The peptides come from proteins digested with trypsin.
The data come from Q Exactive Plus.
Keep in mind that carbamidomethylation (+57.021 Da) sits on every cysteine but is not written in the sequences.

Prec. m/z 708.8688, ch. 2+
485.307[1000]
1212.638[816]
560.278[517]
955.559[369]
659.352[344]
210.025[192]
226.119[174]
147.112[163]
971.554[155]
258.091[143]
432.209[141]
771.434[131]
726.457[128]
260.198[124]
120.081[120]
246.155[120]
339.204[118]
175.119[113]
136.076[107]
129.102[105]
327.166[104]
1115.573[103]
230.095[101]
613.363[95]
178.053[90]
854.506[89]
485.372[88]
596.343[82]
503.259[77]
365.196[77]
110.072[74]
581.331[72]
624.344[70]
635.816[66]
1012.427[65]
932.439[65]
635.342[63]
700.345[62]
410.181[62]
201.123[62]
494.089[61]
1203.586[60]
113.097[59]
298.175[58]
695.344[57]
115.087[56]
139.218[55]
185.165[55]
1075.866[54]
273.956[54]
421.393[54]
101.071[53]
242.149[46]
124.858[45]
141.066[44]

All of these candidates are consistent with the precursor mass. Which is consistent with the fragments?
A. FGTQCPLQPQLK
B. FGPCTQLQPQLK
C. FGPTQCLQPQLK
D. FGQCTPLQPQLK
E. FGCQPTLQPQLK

B = FGPCTQLQPQLK. The b and y ion matches total 8 for A, 11 for B, 9 for C, 8 for D and 8 for E.

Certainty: 99%
Explained peaks:
101.071 Q immonium
120.081 F immonium
129.102 y1-H2O
147.112 y1
226.119 internal-QP
230.095 internal-PC-CO
242.149 internal-QL
258.091 internal-PC
260.198 y2
339.204 internal-LQP
485.307 y4
596.343 y5-NH3
613.363 y5
635.342 y11(2+)
700.345 precursor-NH3(2+)
726.457 y6
854.506 y7
932.439 b8
955.559 y8
1115.573 y9
1212.638 y10